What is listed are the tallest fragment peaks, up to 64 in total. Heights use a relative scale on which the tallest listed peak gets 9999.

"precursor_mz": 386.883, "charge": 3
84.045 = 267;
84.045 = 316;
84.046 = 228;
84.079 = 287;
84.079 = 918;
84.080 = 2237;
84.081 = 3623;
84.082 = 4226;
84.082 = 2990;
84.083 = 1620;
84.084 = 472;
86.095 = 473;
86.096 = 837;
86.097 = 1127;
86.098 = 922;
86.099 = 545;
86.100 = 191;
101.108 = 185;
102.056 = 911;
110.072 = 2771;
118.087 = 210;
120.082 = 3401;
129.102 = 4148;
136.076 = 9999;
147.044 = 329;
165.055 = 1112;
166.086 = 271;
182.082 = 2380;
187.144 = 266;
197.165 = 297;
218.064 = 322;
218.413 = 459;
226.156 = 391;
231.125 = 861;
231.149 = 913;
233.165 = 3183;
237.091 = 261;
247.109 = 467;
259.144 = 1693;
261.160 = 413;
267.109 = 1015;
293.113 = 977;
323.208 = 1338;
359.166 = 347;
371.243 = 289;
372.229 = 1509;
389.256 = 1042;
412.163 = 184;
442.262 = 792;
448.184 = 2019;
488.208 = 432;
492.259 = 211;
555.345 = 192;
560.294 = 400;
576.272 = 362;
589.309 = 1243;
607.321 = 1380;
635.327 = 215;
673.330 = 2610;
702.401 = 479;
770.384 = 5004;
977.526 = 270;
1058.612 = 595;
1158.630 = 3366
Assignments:
ion	m/z
imm(E-H2O)	84.045
imm(K-NH3)	84.081
imm(L/I)	86.096
a1	101.108
imm(E)	102.056
imm(H)	110.072
imm(F)	120.082
imm(Y)	136.076
y1	182.082
internal PK	226.156
internal FL-CO	233.165
b2-NH3	259.144
internal FL	261.160
internal HE	267.109
y2-H2O	293.113
internal PPK	323.208
b3-H2O	371.243
b3-NH3	372.229
b3	389.256
y3	448.184
internal PKHE	492.259
internal PPKHE	589.309
y5	673.330
y6	770.384
parent	1158.630
Assignment: KFLPPKHEY
Confidence: 0.99
Mods: none; Molecular formula: C57H83N13O13; Matched intensity: 61%; Backbone bonds with an ion: 4 of 8; Protein match: Transcriptional regulator ATRX (ATRX, P46100); Position in protein: 1825-1833; Taxon: Homo sapiens; Precursor neutral mass: 1157.627 Da

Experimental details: The material is from Homo sapiens. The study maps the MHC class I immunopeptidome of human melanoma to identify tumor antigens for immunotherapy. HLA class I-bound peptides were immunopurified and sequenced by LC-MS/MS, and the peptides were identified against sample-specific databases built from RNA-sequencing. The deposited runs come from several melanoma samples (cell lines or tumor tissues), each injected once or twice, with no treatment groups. The experiment did not involve protease digestion of the sample. The peptides were measured on orbitrap.